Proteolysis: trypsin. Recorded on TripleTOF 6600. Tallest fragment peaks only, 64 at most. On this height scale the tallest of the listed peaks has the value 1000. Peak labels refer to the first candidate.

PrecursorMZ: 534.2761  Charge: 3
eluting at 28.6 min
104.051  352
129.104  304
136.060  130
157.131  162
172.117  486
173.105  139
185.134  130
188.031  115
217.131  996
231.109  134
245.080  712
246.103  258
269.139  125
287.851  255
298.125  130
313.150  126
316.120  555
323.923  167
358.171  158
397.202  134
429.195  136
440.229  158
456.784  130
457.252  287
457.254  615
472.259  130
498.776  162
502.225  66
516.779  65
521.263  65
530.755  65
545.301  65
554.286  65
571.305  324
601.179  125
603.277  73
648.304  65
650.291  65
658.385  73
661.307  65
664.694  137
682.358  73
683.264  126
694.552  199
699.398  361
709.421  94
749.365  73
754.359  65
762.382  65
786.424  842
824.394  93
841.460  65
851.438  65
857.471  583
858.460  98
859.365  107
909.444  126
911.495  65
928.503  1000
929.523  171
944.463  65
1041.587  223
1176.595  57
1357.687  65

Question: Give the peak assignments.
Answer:
y4	457.252
y5	571.305
y6	699.398
y7	786.424
y8	857.471
y9	928.503
y10	1041.587
y4-NH3	440.229
y6-NH3	682.358
M immonium	104.051

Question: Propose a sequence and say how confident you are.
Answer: MIDEAIAASKNPNAR (confidence 99%)

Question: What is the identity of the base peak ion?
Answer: It is y9 at m/z 928.503: the last 9 residues (AASKNPNAR), charge 1+.